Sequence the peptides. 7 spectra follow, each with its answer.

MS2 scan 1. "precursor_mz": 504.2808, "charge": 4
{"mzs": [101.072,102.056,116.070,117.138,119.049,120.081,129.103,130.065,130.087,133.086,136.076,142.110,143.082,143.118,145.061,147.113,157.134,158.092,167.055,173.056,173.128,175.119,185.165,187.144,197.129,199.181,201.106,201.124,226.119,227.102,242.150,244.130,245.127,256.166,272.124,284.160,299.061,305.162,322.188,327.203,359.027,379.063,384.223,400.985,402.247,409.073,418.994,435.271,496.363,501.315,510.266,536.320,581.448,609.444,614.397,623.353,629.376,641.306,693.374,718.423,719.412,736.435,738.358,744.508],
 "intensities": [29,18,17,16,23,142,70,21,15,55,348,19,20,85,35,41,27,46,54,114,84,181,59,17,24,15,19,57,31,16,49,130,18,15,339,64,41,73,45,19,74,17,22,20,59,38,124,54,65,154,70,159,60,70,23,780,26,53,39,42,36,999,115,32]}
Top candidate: AALQAIALQLNDVVGSM[+15.9949]KR (90%)
Peak identities: [(175.119, "y1"), (158.092, "y1-NH3"), (693.374, "y6"), (101.072, "imm(Q)"), (629.376, "y6-CH4SO"), (384.223, "b4"), (143.082, "b2"), (256.166, "b3")]

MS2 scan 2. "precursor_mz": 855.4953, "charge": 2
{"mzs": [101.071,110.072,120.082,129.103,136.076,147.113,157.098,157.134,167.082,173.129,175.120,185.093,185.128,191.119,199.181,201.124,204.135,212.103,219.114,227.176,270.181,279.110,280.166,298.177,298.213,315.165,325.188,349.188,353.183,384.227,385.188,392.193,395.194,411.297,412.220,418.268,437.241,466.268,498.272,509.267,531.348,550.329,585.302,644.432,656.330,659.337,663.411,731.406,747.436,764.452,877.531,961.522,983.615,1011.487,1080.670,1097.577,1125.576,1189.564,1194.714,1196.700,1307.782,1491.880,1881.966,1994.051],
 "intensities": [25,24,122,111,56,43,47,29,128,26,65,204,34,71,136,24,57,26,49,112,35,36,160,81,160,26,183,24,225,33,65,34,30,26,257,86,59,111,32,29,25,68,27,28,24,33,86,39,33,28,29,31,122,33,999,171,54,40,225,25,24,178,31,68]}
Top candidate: AFPSINPPEILITLGK (99%)
Peak identities: [(1080.670, "y10"), (412.220, "internal-PSIN"), (1194.714, "y11"), (325.188, "internal-INP"), (1491.880, "y14"), (280.166, "internal-PSI-H2O"), (983.615, "y9"), (120.082, "imm(F)"), (129.103, "y1-H2O"), (418.268, "y4"), (663.411, "internal-PPEILI"), (298.177, "internal-PSI"), (191.119, "a2"), (550.329, "internal-PPEIL"), (385.188, "b4-H2O"), (437.241, "internal-PPEI"), (204.135, "y2"), (219.114, "b2"), (147.113, "y1"), (498.272, "b5-H2O"), (644.432, "y6"), (315.165, "internal-SIN"), (531.348, "y5")]

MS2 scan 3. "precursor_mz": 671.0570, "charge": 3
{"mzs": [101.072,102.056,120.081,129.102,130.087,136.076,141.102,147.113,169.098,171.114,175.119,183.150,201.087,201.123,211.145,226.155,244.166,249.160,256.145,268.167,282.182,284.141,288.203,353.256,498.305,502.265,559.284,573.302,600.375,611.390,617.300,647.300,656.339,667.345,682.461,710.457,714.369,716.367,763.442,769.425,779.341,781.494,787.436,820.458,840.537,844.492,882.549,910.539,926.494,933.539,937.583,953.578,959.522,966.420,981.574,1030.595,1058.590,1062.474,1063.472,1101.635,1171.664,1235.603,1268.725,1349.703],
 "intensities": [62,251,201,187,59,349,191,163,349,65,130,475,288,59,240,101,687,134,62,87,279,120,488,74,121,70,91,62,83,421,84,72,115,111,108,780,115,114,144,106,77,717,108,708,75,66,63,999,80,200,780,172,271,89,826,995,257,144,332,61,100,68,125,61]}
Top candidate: RLVELVAEAPIGYAATLPK (99%)
Peak identities: [(910.539, "b8"), (1030.595, "y10"), (981.574, "b9"), (710.457, "b6"), (781.494, "b7"), (820.458, "y8"), (244.166, "y2"), (183.150, "internal-PI-CO"), (611.390, "b5"), (169.098, "internal-AP"), (136.076, "imm(Y)"), (201.087, "internal-AE"), (282.182, "internal-API"), (102.056, "imm(E)"), (211.145, "internal-PI"), (933.539, "y9"), (141.102, "internal-AP-CO"), (129.102, "y1-H2O"), (953.578, "a9"), (147.113, "y1"), (763.442, "y7"), (498.305, "b4"), (682.461, "a6"), (226.155, "y2-H2O"), (268.167, "internal-PIG"), (600.375, "y6"), (502.265, "internal-PIGYA"), (171.114, "internal-VA"), (882.549, "a8"), (573.302, "internal-PIGYAA"), (1101.635, "y11"), (130.087, "y1-NH3")]

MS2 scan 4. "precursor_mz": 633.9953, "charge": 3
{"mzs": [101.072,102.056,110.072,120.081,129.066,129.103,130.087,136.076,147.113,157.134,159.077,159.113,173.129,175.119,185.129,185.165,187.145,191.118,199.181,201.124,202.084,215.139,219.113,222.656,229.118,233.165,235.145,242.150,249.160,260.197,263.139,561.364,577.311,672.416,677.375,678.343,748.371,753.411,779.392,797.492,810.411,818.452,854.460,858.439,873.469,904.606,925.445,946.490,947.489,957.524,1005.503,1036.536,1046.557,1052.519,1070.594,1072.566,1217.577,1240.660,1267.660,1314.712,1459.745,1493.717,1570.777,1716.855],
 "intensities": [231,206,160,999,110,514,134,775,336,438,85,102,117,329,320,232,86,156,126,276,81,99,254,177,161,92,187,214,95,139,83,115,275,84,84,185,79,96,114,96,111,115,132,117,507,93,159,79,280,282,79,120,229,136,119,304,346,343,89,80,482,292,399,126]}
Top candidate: LAGAQGSNMLC[+57.0215]HVSLTLK (99%)
Peak identities: [(129.103, "y1-H2O"), (1459.745, "y13"), (157.134, "a2"), (1570.777, "y14-NH3"), (147.113, "y1"), (185.129, "b2"), (957.524, "y8"), (101.072, "imm(Q)"), (242.150, "b3"), (110.072, "imm(H)"), (925.445, "b10-H2O"), (260.197, "y2"), (130.087, "y1-NH3"), (1070.594, "y9"), (858.439, "y16++"), (561.364, "y5"), (797.492, "y7")]

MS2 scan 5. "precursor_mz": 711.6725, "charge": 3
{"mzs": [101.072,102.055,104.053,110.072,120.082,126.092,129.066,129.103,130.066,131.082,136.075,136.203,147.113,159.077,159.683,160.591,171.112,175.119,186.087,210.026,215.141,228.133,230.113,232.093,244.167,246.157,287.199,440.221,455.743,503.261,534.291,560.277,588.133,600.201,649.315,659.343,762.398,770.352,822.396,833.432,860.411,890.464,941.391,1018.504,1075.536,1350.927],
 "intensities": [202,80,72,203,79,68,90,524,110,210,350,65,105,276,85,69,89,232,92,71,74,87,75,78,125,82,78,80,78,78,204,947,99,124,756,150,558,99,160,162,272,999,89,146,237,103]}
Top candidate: SAAGGDPTASGSVGGAGALDGTSAAK (90%)
Peak identities: [(890.464, "y10"), (649.315, "y7"), (762.398, "y8"), (129.103, "y1-H2O"), (159.077, "b2"), (1075.536, "y13"), (131.082, "a2"), (534.291, "y6"), (101.072, "internal-AG-CO"), (833.432, "y9"), (1018.504, "y12"), (147.113, "y1"), (186.087, "internal-AGG"), (129.066, "internal-AG"), (941.391, "b12-H2O"), (232.093, "internal-SGS"), (230.113, "b3")]

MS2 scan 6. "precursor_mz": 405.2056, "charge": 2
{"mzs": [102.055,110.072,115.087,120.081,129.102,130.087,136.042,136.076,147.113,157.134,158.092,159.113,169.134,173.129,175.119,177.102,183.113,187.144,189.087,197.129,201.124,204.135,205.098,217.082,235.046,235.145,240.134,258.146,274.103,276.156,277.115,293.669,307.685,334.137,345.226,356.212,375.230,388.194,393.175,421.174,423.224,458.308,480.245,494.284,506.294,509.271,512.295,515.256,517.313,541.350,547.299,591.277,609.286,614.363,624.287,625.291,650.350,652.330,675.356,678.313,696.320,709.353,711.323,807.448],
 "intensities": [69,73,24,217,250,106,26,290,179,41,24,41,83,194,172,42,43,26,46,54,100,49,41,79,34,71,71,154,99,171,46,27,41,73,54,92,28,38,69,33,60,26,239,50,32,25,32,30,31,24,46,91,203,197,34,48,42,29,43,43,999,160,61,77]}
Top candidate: ISEGFEK (99%)
Peak identities: [(696.320, "y6"), (129.102, "y1-H2O"), (480.245, "y4"), (120.081, "imm(F)"), (609.286, "y5"), (173.129, "a2"), (147.113, "y1"), (276.156, "y2"), (258.146, "y2-H2O"), (130.087, "y1-NH3"), (201.124, "b2"), (274.103, "internal-SEG"), (591.277, "y5-H2O"), (217.082, "internal-SE"), (102.055, "imm(E)"), (423.224, "y3"), (189.087, "internal-SE-CO"), (183.113, "b2-H2O"), (678.313, "y6-H2O"), (177.102, "internal-GF-CO"), (205.098, "internal-GF"), (421.174, "internal-SEGF")]

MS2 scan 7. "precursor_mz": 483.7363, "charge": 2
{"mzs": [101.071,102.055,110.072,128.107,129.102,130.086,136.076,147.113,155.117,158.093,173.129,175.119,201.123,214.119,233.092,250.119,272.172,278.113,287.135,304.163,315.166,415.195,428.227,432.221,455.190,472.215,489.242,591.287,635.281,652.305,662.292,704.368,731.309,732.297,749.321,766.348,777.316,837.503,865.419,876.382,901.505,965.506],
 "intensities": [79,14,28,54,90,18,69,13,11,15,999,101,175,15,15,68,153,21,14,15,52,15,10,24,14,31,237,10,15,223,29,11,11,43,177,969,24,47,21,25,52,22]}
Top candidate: TVNYGQER (99%)
Peak identities: [(173.129, "a2"), (766.348, "y6"), (489.242, "y4"), (652.305, "y5"), (749.321, "y6-NH3"), (201.123, "b2"), (175.119, "y1"), (101.071, "imm(Q)"), (136.076, "imm(Y)"), (250.119, "internal-NY-CO"), (315.166, "b3"), (472.215, "y4-NH3"), (432.221, "y3"), (278.113, "internal-NY"), (865.419, "y7"), (214.119, "internal-VN"), (304.163, "y2"), (635.281, "y5-NH3"), (415.195, "y3-NH3"), (158.093, "y1-NH3"), (287.135, "y2-NH3"), (102.055, "imm(E)")]

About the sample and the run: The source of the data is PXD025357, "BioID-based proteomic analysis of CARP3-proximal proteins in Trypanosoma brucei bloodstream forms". The sample was taken from Trypanosoma brucei. Proteins were digested with trypsin. Measurements were performed with Q Exactive as the instrument. Processing: isotope clusters collapsed and converted to charge 1; other peaks left as measured.